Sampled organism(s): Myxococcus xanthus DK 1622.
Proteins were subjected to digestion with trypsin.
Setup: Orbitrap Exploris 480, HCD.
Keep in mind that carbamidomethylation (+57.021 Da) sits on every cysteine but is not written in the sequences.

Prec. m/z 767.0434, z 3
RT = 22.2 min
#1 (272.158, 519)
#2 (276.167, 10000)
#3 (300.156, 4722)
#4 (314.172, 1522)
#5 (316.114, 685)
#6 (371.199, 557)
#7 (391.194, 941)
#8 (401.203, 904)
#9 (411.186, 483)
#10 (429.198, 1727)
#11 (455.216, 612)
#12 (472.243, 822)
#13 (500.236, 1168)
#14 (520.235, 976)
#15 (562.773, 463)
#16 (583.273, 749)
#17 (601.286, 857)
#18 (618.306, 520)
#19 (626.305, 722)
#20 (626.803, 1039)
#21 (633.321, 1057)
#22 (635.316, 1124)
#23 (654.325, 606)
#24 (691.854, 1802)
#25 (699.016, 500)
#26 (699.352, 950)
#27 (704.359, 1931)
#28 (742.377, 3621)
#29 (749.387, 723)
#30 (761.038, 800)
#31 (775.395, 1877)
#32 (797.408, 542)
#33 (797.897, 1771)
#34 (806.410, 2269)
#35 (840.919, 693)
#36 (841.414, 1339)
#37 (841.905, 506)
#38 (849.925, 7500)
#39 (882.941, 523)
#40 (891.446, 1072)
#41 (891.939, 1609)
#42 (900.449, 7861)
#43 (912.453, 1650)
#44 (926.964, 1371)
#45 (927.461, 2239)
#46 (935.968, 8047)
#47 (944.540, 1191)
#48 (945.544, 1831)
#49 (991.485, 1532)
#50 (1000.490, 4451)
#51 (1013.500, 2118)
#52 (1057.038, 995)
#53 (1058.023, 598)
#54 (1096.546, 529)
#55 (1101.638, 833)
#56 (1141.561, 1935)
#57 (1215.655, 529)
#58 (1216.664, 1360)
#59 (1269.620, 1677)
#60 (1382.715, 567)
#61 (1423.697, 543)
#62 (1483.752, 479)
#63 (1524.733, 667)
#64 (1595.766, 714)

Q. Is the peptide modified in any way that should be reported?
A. No modification to report.

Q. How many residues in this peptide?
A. 21 amino acid residues.

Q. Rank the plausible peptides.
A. GELEATSQTLQQTHAALEDTR, probability 99%

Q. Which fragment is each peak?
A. 276.17 is y2; 935.97 is y17^2; 900.45 is y16^2; 849.93 is y15^2; 300.16 is b3; 1000.49 is y18^2; 742.38 is y13^2; 806.41 is y14^2; 927.46 is y17-17^2; 1013.50 is y9; 1141.56 is y10; 704.36 is y6; 775.40 is y7; 691.85 is y12^2; 797.90 is y14-17^2; 429.20 is b4; 1269.62 is y11; 912.45 is y8; 891.94 is y16-17^2; 991.49 is y18-18^2; 314.17 is internal LEA; 926.96 is y17-18^2; 841.41 is y15-17^2; 500.24 is b5; 635.32 is y11^2; 891.45 is y16-18^2; 633.32 is y5; 626.80 is y11-17^2; 1057.04 is y19^2; 520.24 is y4; 391.19 is y3; 401.20 is a4; 601.29 is b6; 472.24 is a5; 761.04 is precursor-18^3; 583.27 is b6-18; 626.31 is y11-18^2; 1595.77 is b15; 840.92 is y15-18^2; 1524.73 is b14; 1382.72 is y12; 797.41 is y14-18^2; 272.16 is a3; 411.19 is b4-18; 1483.75 is y13; 562.77 is y10-17^2

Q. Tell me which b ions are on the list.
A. b3, b4, b5, b6, b14 and b15.

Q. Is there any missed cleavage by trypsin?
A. Missed cleavages: none.

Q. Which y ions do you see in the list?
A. y2, y3, y4, y5, y6, y7, y8, y9, y10, y11, y12, y13, y14, y15, y16, y17, y18 and y19.